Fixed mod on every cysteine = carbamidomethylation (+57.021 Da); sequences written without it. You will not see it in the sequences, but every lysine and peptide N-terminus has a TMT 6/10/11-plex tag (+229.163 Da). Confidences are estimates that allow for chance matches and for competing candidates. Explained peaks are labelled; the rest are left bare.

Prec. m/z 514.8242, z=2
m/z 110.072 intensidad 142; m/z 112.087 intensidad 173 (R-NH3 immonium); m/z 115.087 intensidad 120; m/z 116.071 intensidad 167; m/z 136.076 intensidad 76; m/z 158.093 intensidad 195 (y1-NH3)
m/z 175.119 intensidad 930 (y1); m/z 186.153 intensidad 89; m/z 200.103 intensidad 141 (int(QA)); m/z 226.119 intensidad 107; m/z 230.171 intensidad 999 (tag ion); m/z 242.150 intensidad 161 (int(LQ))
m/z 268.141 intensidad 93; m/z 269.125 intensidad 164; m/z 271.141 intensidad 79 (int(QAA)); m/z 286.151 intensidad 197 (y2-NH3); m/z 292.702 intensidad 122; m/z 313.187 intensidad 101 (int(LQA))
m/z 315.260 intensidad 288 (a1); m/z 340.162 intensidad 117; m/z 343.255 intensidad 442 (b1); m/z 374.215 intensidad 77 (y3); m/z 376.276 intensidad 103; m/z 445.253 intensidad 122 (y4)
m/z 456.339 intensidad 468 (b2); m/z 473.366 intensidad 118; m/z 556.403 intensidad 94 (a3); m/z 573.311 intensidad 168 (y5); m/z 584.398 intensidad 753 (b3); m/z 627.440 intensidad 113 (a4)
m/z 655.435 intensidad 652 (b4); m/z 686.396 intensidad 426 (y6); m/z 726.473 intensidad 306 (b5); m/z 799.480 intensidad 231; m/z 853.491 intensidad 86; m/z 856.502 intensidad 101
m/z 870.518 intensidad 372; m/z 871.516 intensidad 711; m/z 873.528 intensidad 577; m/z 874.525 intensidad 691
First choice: LLQAAQR
Estimated probability: 99%
Modified residues: only the fixed ones
Monoisotopic mass: 1027.6341 Da
Precursor error: -0.3 ppm
Intensity explained: 62%
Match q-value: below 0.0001
Observed mass: 1027.634 Da

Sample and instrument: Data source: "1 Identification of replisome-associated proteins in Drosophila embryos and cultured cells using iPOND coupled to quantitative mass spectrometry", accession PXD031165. Sampled organism(s): Drosophila melanogaster. The sample: extract: iPOND streptavidin pull-down of EdU-labelled nascent chromatin; multiplexed conditions: EdU pulse and thymidine chase replicates. Digestion: trypsin. Fragmentation: HCD.